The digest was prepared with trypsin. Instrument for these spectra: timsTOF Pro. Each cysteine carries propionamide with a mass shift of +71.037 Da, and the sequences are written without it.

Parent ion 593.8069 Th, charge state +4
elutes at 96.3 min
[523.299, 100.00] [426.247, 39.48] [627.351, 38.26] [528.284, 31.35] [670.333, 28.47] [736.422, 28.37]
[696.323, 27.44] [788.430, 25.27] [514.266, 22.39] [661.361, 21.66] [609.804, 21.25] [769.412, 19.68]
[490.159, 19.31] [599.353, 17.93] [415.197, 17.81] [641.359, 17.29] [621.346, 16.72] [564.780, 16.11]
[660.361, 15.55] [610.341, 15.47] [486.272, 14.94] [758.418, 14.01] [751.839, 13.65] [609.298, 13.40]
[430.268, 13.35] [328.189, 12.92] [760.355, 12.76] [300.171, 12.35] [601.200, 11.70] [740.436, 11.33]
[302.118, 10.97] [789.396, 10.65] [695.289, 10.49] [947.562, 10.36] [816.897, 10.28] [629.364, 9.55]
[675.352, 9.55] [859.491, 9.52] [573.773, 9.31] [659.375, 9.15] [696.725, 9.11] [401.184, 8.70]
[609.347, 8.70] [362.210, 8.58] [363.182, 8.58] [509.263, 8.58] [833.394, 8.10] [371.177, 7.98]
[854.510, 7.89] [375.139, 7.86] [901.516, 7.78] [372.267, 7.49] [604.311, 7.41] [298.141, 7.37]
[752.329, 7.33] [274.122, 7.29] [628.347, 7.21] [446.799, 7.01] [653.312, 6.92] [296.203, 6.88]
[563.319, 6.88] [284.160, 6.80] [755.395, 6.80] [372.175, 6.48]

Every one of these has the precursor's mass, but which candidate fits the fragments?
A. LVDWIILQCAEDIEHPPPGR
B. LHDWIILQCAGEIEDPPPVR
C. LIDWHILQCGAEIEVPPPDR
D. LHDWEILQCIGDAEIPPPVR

A (LVDWIILQCAEDIEHPPPGR). The b and y ion matches total 13 for A, 0 for B, 1 for C and 0 for D.

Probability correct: 0.99
Assigned peaks: 328.189 -> b3; 401.184 -> int(VDW); 415.197 -> int(DWI); 426.247 -> y4; 486.272 -> a4; 490.159 -> int(CAED); 509.263 -> y9++; 514.266 -> b4; 523.299 -> y5; 528.284 -> int(DWII); 564.780 -> y10-H2O++; 599.353 -> a5; 609.298 -> y11++; 609.347 -> b5-H2O; 627.351 -> b5; 660.361 -> y6; 696.323 -> y12++; 740.436 -> b6; 751.839 -> y13-NH3++; 760.355 -> y13++; 789.396 -> y7; 816.897 -> y14++